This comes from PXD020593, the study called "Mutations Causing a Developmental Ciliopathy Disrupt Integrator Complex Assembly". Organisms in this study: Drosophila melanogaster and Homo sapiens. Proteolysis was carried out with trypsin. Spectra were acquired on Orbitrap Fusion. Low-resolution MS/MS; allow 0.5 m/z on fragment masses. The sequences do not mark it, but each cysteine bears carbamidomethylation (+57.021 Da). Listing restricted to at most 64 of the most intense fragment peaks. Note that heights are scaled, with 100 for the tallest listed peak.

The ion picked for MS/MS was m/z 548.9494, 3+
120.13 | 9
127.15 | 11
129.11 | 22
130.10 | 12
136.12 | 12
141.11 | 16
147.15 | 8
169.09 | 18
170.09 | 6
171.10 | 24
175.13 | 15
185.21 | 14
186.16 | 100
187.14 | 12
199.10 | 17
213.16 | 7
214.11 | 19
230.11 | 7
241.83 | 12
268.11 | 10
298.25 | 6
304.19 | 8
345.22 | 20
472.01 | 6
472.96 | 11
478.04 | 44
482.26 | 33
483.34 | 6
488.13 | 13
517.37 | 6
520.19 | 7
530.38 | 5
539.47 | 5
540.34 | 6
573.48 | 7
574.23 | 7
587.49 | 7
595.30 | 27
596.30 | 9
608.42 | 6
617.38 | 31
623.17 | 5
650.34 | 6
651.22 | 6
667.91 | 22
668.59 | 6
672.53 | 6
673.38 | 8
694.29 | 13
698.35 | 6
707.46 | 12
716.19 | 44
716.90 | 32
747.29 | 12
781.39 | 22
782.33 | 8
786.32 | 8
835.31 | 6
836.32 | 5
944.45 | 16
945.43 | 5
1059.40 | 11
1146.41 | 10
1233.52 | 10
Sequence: NVPTSSDYSVIHGLR
Reliability: 99%
Calculated mass: 1643.8267 Da | Error: -0.2 ppm | Share of listed intensity explained: 59% | Organism: Drosophila melanogaster | Measured neutral mass: 1643.826 Da
What each peak is: 136.12 -> imm(Y); 175.13 -> y1; 186.16 -> a2; 214.11 -> b2; 241.83 -> y4++; 298.25 -> y5++; 345.22 -> y3; 472.96 -> y8++; 478.04 -> y13+++; 482.26 -> y4; 483.34 -> y4 isotope; 530.38 -> y9++; 595.30 -> y5; 596.30 -> y5 isotope; 608.42 -> y11-H2O++; 617.38 -> y11++; 667.91 -> y12++; 694.29 -> y6; 707.46 -> y13-H2O++; 716.19 -> y13++; 781.39 -> y7; 782.33 -> y7 isotope; 944.45 -> y8; 945.43 -> y8 isotope; 1059.40 -> y9; 1146.41 -> y10 or b11-NH3; 1233.52 -> y11